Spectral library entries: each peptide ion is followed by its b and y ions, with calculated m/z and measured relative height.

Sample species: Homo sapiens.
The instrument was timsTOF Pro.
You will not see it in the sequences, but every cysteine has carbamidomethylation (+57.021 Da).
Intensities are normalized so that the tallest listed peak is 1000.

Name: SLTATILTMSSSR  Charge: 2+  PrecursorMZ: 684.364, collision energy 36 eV
302.17 / 333 = b3,
349.18 / 660 = y3,
373.21 / 497 = b4,
436.22 / 440 = y4,
474.26 / 792 = b5,
567.26 / 421 = y5,
587.34 / 843 = b6,
668.30 / 1000 = y6,
781.39 / 855 = y7,
894.47 / 453 = y8,
995.52 / 428 = y9,
1066.56 / 283 = y10,
1167.60 / 465 = y11

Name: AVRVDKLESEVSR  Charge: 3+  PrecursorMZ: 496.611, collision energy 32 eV
361.22 / 679 = y3,
490.26 / 1000 = y4,
541.31 / 940 = b5,
577.29 / 679 = y5,
706.34 / 667 = y6,
782.49 / 667 = b7,
819.42 / 488 = y7

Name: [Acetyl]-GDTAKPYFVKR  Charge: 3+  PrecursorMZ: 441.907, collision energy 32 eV
215.07 / 615 = b2,
303.21 / 608 = y2,
356.71 / 1000 = y5(2+),
387.15 / 671 = b4,
402.28 / 378 = y3,
549.35 / 476 = y4,
612.30 / 490 = b6,
712.41 / 615 = y5,
809.47 / 706 = y6,
937.56 / 133 = y7

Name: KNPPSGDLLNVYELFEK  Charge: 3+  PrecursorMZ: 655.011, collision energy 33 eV
405.21 / 1000 = b8(2+),
414.71 / 61 = y6(2+),
461.75 / 439 = b9(2+),
524.28 / 142 = b5,
536.31 / 554 = y4,
568.31 / 68 = b11(2+),
577.81 / 655 = y9(2+),
665.35 / 521 = y5,
696.33 / 277 = b7,
809.42 / 662 = b8,
828.41 / 588 = y6,
860.94 / 399 = y15(2+),
922.50 / 223 = b9,
927.48 / 554 = y7,
1036.54 / 338 = b10,
1041.53 / 230 = y8,
1135.61 / 385 = b11,
1623.83 / 61 = y14

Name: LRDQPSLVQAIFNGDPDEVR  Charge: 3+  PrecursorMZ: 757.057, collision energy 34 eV
308.16 / 359 = y5(2+),
455.26 / 474 = b8(2+),
513.28 / 442 = b4,
519.29 / 115 = b9(2+),
524.74 / 647 = y9(2+),
554.81 / 840 = b10(2+),
581.28 / 532 = y10(2+),
611.35 / 519 = b11(2+),
615.31 / 635 = y5,
697.36 / 333 = b6,
730.34 / 365 = y6,
787.36 / 1000 = y7,
810.45 / 423 = b7,
901.40 / 545 = y8,
909.52 / 333 = b8,
1037.57 / 333 = b9,
1048.47 / 340 = y9,
1108.61 / 410 = b10,
1161.55 / 244 = y10,
1221.69 / 378 = b11,
1232.59 / 474 = y11

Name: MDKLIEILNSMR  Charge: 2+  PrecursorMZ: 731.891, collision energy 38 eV
306.16 / 506 = y2,
375.17 / 300 = b3,
488.25 / 1000 = b4,
601.34 / 53 = b5,
730.38 / 118 = b6,
733.40 / 518 = y6,
843.46 / 282 = b7,
862.45 / 571 = y7,
975.53 / 265 = y8,
1088.61 / 53 = y9

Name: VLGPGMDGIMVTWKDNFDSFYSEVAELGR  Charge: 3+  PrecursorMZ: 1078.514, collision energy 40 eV
345.22 / 425 = y3,
512.26 / 1000 = y9(2+),
555.30 / 268 = b6,
644.37 / 307 = y6,
773.42 / 268 = y7,
840.43 / 168 = b9,
860.45 / 682 = y8,
931.45 / 944 = b17(2+),
938.94 / 419 = y16(2+),
1032.48 / 341 = b19(2+),
1070.54 / 240 = b11,
1187.55 / 50 = b21(2+),
1231.06 / 291 = b22(2+),
1257.61 / 279 = y11,
1511.19 / 441 = y27(2+)

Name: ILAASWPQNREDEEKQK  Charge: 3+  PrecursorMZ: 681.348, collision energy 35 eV
275.17 / 358 = y2,
403.27 / 158 = y3,
569.31 / 426 = b10(2+),
661.35 / 384 = y5,
700.84 / 453 = y11(2+),
793.88 / 1000 = y12(2+),
837.40 / 426 = y13(2+),
872.92 / 368 = y14(2+),
908.43 / 626 = y15(2+),
964.98 / 363 = y16(2+),
1137.62 / 184 = b10,
1400.68 / 174 = y11

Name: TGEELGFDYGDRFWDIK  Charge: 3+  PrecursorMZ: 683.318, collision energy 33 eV
260.20 / 461 = y2,
375.22 / 794 = y3,
417.16 / 509 = b4,
530.25 / 358 = b5,
600.30 / 697 = y9(2+),
657.81 / 849 = y10(2+),
708.37 / 249 = y5,
731.34 / 727 = y11(2+),
759.85 / 1000 = y12(2+),
816.40 / 424 = y13(2+),
849.36 / 291 = b8,
864.47 / 418 = y6,
880.92 / 806 = y14(2+),
945.44 / 776 = y15(2+),
973.95 / 364 = y16(2+),
1184.47 / 55 = b11

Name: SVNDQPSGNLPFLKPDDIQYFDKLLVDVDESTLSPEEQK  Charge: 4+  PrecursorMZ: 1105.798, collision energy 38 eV
416.18 / 549 = b4,
509.76 / 804 = y9(2+),
544.24 / 1000 = b5,
630.31 / 579 = y5,
641.29 / 569 = b6,
717.34 / 696 = y6,
830.43 / 549 = y7,
912.94 / 647 = b17(2+),
931.47 / 422 = y8,
1018.51 / 579 = y9,
1147.55 / 255 = y10,
1262.57 / 118 = y11,
1310.14 / 853 = b23(2+),
1526.26 / 618 = y26(2+)

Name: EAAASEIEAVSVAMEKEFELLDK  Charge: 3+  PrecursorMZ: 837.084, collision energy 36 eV
272.12 / 600 = b3,
343.16 / 504 = b4,
375.22 / 632 = y3,
488.31 / 592 = y4,
641.32 / 816 = y10(2+),
672.32 / 632 = b7,
676.84 / 688 = y11(2+),
764.42 / 728 = y6,
769.89 / 528 = y13(2+),
801.36 / 640 = b8,
819.43 / 912 = y14(2+),
854.94 / 696 = y15(2+),
872.40 / 392 = b9,
919.47 / 680 = y16(2+),
946.95 / 680 = b18(2+),
976.01 / 576 = y17(2+),
1040.53 / 856 = y18(2+),
1084.05 / 584 = y19(2+),
1119.56 / 1000 = y20(2+),
1150.60 / 536 = y9,
1155.08 / 544 = y21(2+),
1352.68 / 328 = y11

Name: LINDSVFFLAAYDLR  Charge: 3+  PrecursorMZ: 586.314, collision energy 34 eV
288.20 / 911 = y2,
411.23 / 970 = y7(2+),
456.25 / 1000 = b4,
543.28 / 743 = b5,
566.29 / 426 = y4,
637.33 / 792 = y5,
708.37 / 871 = y6,
789.41 / 544 = b7,
821.45 / 653 = y7,
968.52 / 396 = y8,
1115.59 / 584 = y9